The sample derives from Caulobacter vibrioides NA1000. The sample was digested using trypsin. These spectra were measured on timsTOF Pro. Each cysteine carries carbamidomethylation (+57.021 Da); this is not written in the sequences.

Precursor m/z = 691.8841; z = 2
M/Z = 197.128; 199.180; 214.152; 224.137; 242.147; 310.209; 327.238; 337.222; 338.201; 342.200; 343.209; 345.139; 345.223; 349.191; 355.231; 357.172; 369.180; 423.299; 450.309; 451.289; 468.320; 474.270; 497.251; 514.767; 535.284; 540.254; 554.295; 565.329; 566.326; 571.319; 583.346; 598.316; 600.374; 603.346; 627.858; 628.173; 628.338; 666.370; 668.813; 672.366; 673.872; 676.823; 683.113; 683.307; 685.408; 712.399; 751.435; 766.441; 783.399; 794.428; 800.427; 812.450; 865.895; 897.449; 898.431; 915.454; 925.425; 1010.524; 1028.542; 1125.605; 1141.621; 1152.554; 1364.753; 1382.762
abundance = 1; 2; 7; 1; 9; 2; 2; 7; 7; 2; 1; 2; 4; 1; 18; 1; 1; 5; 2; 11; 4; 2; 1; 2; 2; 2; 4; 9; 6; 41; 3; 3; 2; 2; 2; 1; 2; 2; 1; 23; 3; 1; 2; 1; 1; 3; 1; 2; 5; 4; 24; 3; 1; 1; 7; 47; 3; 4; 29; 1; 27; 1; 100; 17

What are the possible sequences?
QILIDQTPEGLR - 0.99

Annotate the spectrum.
  345.223 y3
  474.270 y4
  571.319 y5
  672.366 y6
  800.427 y7
  915.454 y8
  1028.542 y9
  514.767 y9++
  1141.621 y10
  627.858 y11++
  242.147 b2
  355.231 b3
  468.320 b4
  583.346 b5
  812.450 b7
  554.295 y5-NH3
  783.399 y7-NH3
  897.449 y8-H2O
  898.431 y8-NH3
  1010.524 y9-H2O
  224.137 b2-H2O
  337.222 b3-H2O
  450.309 b4-H2O
  451.289 b4-NH3
  565.329 b5-H2O
  566.326 b5-NH3
  794.428 b7-H2O
  214.152 a2
  327.238 a3
  1382.762 precursor
  342.200 int(LID)
  345.139 int(DQT)

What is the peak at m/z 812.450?
The peak at m/z 812.450 is the ion b7, which here means the first 7 residues (QILIDQT), charge 1+.

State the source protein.
Chemotaxis motB protein (CCNA_01644, A0A0H3C8L1), residues 163 to 174.

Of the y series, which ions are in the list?
y3, y4, y5, y6, y7, y8, y9, y10 and y11.